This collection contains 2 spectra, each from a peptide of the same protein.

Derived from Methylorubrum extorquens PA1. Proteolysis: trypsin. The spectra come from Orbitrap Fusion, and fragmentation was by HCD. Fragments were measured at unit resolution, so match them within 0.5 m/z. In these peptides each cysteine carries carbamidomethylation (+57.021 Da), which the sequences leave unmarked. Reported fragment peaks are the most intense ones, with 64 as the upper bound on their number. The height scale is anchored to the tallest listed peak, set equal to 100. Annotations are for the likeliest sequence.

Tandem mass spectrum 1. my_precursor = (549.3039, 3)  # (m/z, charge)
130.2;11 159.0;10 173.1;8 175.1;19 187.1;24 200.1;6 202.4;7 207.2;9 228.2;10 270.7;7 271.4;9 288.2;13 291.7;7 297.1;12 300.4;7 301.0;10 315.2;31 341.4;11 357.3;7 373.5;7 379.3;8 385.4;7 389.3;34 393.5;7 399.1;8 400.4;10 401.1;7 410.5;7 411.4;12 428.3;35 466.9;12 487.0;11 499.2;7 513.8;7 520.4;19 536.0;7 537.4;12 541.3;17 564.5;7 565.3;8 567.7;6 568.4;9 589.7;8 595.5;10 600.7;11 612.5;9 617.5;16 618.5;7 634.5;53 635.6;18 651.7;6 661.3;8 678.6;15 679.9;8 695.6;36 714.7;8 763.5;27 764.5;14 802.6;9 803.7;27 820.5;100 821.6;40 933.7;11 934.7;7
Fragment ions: 175.1 -> y1, 288.2 -> y2, 389.3 -> y3, 520.4 -> y4, 634.5 -> y5, 763.5 -> y6, 820.5 -> y7, 933.7 -> y8, 315.2 -> b3, 428.3 -> b4, 541.3 -> b5, 612.5 -> b6, 357.3 -> b7++, 679.9 -> b13++, 173.1 -> a2, 635.6 -> y5 iso1, 764.5 -> y6 iso1, 821.6 -> y7 iso1, 934.7 -> y8 iso1
Interpretation: LSNLIATIGENMTLR (confidence 99%)

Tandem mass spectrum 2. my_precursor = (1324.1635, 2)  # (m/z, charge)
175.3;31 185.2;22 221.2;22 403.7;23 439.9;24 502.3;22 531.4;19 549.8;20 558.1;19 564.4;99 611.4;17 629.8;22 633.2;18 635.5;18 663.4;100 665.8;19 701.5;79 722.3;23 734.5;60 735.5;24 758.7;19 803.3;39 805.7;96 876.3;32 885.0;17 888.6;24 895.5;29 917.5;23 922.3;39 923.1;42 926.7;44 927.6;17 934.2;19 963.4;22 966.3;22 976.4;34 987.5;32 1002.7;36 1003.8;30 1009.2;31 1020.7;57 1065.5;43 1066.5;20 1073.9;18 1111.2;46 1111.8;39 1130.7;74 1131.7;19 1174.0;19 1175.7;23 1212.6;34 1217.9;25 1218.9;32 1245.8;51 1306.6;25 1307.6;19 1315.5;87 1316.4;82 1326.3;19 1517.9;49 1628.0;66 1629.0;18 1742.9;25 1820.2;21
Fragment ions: 175.3 -> y1, 502.3 -> y4, 701.5 -> y6, 1130.7 -> y11, 1245.8 -> y12, 1628.0 -> y16, 922.3 -> y18++, 1111.2 -> y22++, 1212.6 -> y24++, 564.4 -> b5, 663.4 -> b6, 734.5 -> b7, 805.7 -> b8, 1020.7 -> b10, 1218.9 -> b12, 1517.9 -> b15, 1073.9 -> b22++, 888.6 -> b9-H2O, 1002.7 -> b10-H2O, 635.5 -> a6, 1315.5 -> precursor-H2O++, 735.5 -> b7 iso1, 1131.7 -> y11 iso1, 1629.0 -> y16 iso1
Interpretation: (-17.03)-QIAMHVAATNPTALDASGVDQAVVER (confidence 99%)

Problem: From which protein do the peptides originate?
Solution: Elongation factor Ts (tsf, A9W4G4).

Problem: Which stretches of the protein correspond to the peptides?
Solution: LSNLIATIGENMTLR (126-140), QIAMHVAATNPTALDASGVDQAVVER (188-213).

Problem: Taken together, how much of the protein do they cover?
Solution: 13% coverage, from 41 of 306 residues.